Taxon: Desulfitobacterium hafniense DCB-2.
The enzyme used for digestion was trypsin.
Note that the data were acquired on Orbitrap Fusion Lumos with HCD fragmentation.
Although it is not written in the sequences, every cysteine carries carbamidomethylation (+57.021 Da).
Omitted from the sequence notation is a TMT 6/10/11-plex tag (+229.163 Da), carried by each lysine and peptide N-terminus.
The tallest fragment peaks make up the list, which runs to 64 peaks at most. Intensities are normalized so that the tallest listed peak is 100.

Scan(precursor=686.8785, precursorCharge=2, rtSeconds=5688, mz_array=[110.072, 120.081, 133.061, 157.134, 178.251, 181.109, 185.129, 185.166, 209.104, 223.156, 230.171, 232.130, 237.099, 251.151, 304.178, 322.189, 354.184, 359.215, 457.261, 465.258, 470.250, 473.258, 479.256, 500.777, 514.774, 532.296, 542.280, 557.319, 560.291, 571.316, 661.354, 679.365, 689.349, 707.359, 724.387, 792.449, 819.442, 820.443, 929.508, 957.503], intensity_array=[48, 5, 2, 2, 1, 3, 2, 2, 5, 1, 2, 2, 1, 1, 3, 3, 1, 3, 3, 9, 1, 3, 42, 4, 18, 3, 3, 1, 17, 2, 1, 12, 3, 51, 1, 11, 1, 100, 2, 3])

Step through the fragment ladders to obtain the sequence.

Precursor: m/z 686.8785; charge: 2+; neutral mass: 1371.742 Da.

Reading from the N-terminal end, the b series starts at a proton (1.007):
b1 359.215: +358.208 = E with the terminal +229.16
b2 473.258: +114.043 = N
b3 560.291: +87.033 = S
b4 707.359: +147.068 = F
b5 820.443: +113.084 = L/I
b6 957.503: +137.060 = H
The gap from the last b ion to the whole peptide (MH+, less water) is 397.24, which corresponds to a gap, left open

These steps get as far as ENSFLH[397.24 Da], leaving the gaps open. Each L may be isoleucine.

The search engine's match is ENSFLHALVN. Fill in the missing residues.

397.24 Da is ALVN, whose residues add up to 397.233.
The peptide's calculated mass is 1371.735 Da.

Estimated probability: 99%
Peak annotations:
y1+ +N 133.061
y2+ +V 232.130
b1+ +E 359.215
b2+ +N 473.258
b3+ +S 560.291
b4+ +F 707.359
b5+ +L 820.443
b6+ +H 957.503
b6++ 479.256
b7++ +A 514.774
b8++ +L 571.316
b3-H2O+ 542.280
b4-H2O+ 689.349
b6-H2O++ 470.250
a3+ 532.296
a4+ 679.365
a5+ 792.449
a6+ 929.508
internal AL-CO 157.134
internal HA-CO 181.109
internal AL 185.129
internal HA 209.104
internal LH-CO 223.156
internal LH 251.151
internal LHA 322.189
H immonium 110.072
F immonium 120.081
tag ion 230.171